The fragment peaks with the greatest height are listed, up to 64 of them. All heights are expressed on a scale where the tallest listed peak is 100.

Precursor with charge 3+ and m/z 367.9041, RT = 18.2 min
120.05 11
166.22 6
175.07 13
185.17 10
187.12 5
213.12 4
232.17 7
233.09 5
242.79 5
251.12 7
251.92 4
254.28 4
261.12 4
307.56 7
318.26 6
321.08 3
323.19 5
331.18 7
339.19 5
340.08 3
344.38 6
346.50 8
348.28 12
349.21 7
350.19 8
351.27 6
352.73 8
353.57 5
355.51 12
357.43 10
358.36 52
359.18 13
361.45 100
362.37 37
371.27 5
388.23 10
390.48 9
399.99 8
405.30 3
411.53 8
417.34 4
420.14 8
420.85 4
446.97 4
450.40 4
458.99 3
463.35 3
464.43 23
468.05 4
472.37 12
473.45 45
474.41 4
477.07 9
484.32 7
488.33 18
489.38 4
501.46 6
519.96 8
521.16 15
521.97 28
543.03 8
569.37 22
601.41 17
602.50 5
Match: RFLALLGRR
How sure: almost certain, 99%
Other candidates: -
Modifications: none | Formula: C50H88N18O10 | Backbone bonds with an ion: 7 of 8 | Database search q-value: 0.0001 | Precursor neutral mass: 1100.690 Da | Stretches of unproven order: F2-L3
Labelled peaks: 175.07 y1, 331.18 y2, 388.23 y3, 501.46 y4, 473.45 y8^2, 417.34 b3, 488.33 b4, 601.41 b5, 464.43 b8^2, 120.05 F immonium, 489.38 b4 isotope, 602.50 b5 isotope

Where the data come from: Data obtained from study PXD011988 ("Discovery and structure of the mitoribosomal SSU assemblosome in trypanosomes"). Sample source (organism): Trypanosoma brucei brucei TREU927. Affinity-purified small subunit assembly intermediate of the Trypanosoma brucei mitochondrial ribosome was analysed by LC-MS/MS to inventory mitoribosomal proteins and maturation factors. The inventory supported a cryo-EM structure. No comparison groups are designed. Recorded for this sample: strain: TREU927; material: affinity-purified mitoribosomal small subunit assembly intermediate. The protease used was trypsin. Recorded on LTQ Orbitrap Elite. Expect fragment mass errors of up to 0.5 m/z.